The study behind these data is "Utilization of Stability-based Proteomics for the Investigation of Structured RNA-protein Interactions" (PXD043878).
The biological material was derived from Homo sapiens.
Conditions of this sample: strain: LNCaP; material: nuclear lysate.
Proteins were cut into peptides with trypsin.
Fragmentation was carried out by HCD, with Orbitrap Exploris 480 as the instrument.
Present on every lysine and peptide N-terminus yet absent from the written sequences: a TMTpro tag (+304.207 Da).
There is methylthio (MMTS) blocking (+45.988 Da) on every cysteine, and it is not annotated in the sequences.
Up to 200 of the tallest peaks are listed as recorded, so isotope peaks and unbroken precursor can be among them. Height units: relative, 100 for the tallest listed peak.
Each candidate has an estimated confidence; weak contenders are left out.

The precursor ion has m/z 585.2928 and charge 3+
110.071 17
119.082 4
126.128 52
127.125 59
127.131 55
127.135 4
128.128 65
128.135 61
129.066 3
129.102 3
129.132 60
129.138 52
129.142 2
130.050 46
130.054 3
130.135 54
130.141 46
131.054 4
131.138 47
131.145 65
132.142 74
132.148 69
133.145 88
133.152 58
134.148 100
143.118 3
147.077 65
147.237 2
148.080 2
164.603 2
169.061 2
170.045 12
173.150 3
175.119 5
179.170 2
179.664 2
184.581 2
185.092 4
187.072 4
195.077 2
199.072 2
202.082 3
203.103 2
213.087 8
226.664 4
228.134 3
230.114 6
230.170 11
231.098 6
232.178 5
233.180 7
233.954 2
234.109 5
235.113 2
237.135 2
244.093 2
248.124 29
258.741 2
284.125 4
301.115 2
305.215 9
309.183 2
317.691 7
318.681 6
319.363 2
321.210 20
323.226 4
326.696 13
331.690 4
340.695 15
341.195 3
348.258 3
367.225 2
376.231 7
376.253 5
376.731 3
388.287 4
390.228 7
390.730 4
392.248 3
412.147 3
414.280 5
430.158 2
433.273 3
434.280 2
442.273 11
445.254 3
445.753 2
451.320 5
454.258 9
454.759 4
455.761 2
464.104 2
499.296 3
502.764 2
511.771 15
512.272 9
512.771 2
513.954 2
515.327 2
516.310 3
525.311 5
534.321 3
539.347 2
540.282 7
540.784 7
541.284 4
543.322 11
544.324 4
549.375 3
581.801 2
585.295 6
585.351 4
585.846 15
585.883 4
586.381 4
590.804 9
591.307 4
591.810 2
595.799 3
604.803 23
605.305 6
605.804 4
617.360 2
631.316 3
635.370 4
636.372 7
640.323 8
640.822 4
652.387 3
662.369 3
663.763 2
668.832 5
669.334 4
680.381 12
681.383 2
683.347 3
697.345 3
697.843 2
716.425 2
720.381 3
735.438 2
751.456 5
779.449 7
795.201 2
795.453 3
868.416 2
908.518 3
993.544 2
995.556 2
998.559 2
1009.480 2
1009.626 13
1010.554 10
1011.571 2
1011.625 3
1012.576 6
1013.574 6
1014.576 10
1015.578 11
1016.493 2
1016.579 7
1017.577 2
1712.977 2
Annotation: 147.077 y1, 248.124 y2, 442.273 b1, 543.322 b2, 680.381 b3, 340.695 b3^2, 779.449 b4, 390.228 b4^2, 454.258 b5^2, 511.771 b6^2, 540.282 b7^2, 604.803 b8^2, 640.323 b9^2, 668.832 b10^2, 697.345 b11^2, 129.066 y1-18, 230.114 y2-18, 231.098 y2-17, 525.311 b2-18, 662.369 b3-18, 331.690 b3-18^2, 445.254 b5-18^2, 502.764 b6-18^2, 595.799 b8-18^2, 631.316 b9-18^2, 414.280 a1, 515.327 a2, 652.387 a3, 751.456 a4, 585.295 precursor^3, 169.061 internal-GE-18, 187.072 internal-GE, 228.134 internal-VQ, 237.135 internal-HV, 244.093 internal-QD, 301.115 internal-QDG, 430.158 internal-QDGE, 110.071 immonium H, 305.215 cleaved tag, 126.128 reporter ion, 127.125 reporter ion, 127.131 reporter ion, 127.135 reporter ion, 128.128 reporter ion, 128.135 reporter ion, 129.132 reporter ion, 129.138 reporter ion, 129.142 reporter ion, 130.135 reporter ion, 130.141 reporter ion, 131.138 reporter ion, 131.145 reporter ion, 132.142 reporter ion, 132.148 reporter ion, 133.145 reporter ion, 133.152 reporter ion, 134.148 reporter ion, 148.080 y1 M+1, 341.195 b3^2 M+1, 390.730 b4^2 M+1, 445.753 b5-18^2 M+1, 454.759 b5^2 M+1, 512.272 b6^2 M+1, 512.771 b6^2 M+2, 540.784 b7^2 M+1, 541.284 b7^2 M+2, 544.324 b2 M+1, 605.305 b8^2 M+1, 605.804 b8^2 M+2, 640.822 b9^2 M+1, 669.334 b10^2 M+1, 681.383 b3 M+1, 697.843 b11^2 M+1
Suggested sequence: HTHVQDGEAGGITQ, probability 0.99
Chemical formula: C67[13C]7H117N21[15N]2O26; Monoisotopic mass: 1752.8716 Da; Intensity explained: 76%; Bonds covered: 13 of 13; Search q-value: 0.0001; From protein: Eukaryotic translation initiation factor 5B (EIF5B, O60841); Taxon: Homo sapiens; Stretches of unproven order: none